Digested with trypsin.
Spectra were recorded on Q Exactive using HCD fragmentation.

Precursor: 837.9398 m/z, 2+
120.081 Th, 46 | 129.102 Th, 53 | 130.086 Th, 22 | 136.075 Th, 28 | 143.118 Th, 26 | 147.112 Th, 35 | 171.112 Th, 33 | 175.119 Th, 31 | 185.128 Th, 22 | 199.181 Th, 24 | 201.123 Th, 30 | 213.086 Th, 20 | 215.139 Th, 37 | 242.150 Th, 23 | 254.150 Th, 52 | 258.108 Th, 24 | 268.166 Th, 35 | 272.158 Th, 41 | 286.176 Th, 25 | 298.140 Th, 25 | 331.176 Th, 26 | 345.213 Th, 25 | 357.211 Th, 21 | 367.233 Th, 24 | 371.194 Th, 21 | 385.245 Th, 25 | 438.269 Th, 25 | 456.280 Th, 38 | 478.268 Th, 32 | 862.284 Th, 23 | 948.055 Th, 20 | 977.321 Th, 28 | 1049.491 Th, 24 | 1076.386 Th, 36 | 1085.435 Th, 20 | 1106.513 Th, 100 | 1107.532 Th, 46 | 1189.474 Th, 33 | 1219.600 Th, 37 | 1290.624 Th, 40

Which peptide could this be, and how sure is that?
AVTLAIGDGANDVSMIK
How sure: 99%

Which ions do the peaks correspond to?
| m/z | ion |
|---|---|
| 147.112 | y1 |
| 478.268 | y4 |
| 1049.491 | y10 |
| 1106.513 | y11 |
| 1219.600 | y12 |
| 1290.624 | y13 |
| 171.112 | b2 |
| 272.158 | b3 |
| 385.245 | b4 |
| 456.280 | b5 |
| 129.102 | y1-H2O |
| 130.086 | y1-NH3 |
| 254.150 | b3-H2O |
| 367.233 | b4-H2O |
| 438.269 | b5-H2O |
| 143.118 | a2 |
| 185.128 | internal LA |
| 201.123 | internal VT |
| 215.139 | internal TL |
| 242.150 | internal AIG |
| 268.166 | internal TLA-H2O |
| 286.176 | internal TLA |

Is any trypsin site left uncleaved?
Count: 0.

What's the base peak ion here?
The annotation at m/z 1106.513 is y11, which stands for the last 11 residues (GDGANDVSMIK), charge 1+.